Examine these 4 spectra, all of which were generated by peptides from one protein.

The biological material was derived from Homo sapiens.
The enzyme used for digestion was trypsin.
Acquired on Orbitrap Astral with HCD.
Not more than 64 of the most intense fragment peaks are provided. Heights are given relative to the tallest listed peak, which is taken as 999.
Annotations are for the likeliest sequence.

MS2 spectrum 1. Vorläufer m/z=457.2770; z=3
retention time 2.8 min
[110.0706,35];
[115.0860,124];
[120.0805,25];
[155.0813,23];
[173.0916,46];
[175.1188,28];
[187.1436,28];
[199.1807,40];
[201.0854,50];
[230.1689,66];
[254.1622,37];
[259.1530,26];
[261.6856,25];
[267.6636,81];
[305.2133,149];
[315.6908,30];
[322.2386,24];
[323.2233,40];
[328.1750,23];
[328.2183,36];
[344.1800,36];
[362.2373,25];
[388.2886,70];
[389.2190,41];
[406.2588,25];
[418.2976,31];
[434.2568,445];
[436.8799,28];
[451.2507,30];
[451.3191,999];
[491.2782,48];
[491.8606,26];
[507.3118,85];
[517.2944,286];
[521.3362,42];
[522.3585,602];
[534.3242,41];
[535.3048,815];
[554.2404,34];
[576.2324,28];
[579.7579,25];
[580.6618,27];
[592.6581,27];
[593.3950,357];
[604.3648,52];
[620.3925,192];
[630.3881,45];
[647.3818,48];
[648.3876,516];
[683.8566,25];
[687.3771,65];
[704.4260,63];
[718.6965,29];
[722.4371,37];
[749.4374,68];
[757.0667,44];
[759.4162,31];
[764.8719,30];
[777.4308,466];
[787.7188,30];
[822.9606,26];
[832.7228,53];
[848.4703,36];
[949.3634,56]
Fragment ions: 173.0916 [int EA-CO], 201.0854 [int EA], 261.6856 [y2^2+], 305.2133 [whole tag], 344.1800 [int TIE], 406.2588 [a1], 434.2568 [b1], 451.3191 [y1], 507.3118 [a2], 517.2944 [b2-H2O], 522.3585 [y2], 535.3048 [b2], 593.3950 [y3], 620.3925 [a3], 648.3876 [b3], 704.4260 [y4-H2O], 722.4371 [y4], 749.4374 [a4], 759.4162 [b4-H2O], 777.4308 [b4], 848.4703 [b5]
Proposed peptides:
- (tmtpro)-ETIEAAK(tmtpro), probability 99%

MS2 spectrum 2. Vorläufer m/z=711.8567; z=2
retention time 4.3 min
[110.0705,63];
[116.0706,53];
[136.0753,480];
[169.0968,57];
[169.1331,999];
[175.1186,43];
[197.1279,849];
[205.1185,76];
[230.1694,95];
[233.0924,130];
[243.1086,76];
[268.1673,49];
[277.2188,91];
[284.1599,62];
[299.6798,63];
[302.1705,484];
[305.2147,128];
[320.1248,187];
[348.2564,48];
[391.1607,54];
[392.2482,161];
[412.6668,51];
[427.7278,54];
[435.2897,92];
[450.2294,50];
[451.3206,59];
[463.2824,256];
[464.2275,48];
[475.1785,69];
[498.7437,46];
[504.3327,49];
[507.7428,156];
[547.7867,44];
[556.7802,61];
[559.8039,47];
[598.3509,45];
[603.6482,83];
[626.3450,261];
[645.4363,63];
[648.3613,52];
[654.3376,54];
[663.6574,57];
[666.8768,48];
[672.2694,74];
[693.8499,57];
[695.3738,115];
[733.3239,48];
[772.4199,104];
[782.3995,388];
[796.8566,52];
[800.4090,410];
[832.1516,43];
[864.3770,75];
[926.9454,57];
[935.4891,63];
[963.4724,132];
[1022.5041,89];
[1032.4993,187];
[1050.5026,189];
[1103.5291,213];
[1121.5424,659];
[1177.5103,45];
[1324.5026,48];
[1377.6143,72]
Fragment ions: 136.0753 [imm Y], 169.0968 [int AP], 169.1331 [int PV-CO], 197.1279 [int PV], 205.1185 [y2], 268.1673 [int APV], 284.1599 [y3-H2O], 302.1705 [y3], 305.2147 [whole tag], 392.2482 [b1], 435.2897 [a2], 463.2824 [b2], 598.3509 [a3], 626.3450 [b3], 695.3738 [b4-H2O], 772.4199 [a5], 782.3995 [b5-H2O], 800.4090 [b5], 963.4724 [b6], 1022.5041 [a7], 1032.4993 [b7-H2O], 1050.5026 [b7], 1103.5291 [b8-H2O], 1121.5424 [b8]
Proposed peptides:
- (tmtpro)-SAYSSYSAPVS, probability 99%

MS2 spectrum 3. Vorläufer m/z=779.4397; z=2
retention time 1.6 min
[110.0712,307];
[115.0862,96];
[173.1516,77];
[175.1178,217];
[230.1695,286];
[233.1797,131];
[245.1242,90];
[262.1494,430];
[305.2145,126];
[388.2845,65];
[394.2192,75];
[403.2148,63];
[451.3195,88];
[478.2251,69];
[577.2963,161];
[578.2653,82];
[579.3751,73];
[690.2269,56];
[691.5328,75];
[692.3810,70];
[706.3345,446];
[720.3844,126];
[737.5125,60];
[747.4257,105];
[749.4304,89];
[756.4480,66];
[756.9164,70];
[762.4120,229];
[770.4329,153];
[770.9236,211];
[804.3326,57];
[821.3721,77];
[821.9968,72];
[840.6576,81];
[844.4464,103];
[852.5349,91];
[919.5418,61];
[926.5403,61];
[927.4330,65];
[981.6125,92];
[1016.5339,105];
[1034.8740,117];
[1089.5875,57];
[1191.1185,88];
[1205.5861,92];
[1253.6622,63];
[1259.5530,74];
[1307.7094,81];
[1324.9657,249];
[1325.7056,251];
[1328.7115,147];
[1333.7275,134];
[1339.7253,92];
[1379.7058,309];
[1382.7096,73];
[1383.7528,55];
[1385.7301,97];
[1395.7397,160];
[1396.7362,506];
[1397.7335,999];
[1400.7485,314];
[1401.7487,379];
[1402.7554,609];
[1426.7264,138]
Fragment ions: 175.1178 [y1], 245.1242 [y2-NH3], 262.1494 [y2], 305.2145 [whole tag], 478.2251 [y4], 577.2963 [y5], 692.3810 [b7^2+], 706.3345 [y6], 737.5125 [b1], 770.4329 [p-H2O^2+], 770.9236 [p-NH3^2+], 804.3326 [y7-NH3], 852.5349 [b2], 1383.7528 [b7]
Proposed peptides:
- (tmtpro)-K(tmtpro)DEVSESR, probability 99%

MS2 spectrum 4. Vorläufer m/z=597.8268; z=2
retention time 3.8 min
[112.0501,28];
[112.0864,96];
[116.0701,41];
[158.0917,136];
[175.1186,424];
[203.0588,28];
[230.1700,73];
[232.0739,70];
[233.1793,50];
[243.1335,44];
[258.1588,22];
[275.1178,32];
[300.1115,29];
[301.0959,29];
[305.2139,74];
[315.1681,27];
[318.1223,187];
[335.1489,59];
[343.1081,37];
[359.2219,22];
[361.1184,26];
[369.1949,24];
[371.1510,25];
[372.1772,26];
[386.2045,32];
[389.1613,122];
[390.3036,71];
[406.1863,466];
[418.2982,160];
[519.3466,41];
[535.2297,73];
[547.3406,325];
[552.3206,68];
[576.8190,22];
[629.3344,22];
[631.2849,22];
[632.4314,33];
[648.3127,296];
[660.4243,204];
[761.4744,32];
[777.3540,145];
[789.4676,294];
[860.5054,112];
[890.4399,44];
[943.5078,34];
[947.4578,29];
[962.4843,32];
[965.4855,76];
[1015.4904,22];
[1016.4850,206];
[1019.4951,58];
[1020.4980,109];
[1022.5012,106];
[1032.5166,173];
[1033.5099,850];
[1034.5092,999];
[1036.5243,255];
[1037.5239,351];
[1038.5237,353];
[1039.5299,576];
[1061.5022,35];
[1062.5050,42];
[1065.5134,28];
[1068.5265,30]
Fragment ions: 112.0864 [imm R-NH3], 158.0917 [y1-NH3], 175.1186 [y1], 305.2139 [whole tag], 318.1223 [y2-NH3], 335.1489 [y2], 343.1081 [int EAC(cam)-H2O], 361.1184 [int EAC(cam)], 372.1772 [int EIE], 389.1613 [y3-NH3], 390.3036 [a1], 406.1863 [y3], 418.2982 [b1], 519.3466 [a2], 535.2297 [y4], 547.3406 [b2], 631.2849 [y5-NH3], 632.4314 [a3], 648.3127 [y5], 660.4243 [b3], 761.4744 [a4], 777.3540 [y6], 789.4676 [b4], 860.5054 [b5]
Proposed peptides:
- (tmtpro)-LEIEAC(cam)R, probability 99%

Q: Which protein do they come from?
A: Neurofilament light polypeptide (NEFL, P07196).

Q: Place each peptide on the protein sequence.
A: SAYSSYSAPVS (38-48), KDEVSESR (302-309), LEIEACR (317-323), ETIEAAK (456-462).

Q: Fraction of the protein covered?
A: They account for 33 of the protein's 543 residues (6%).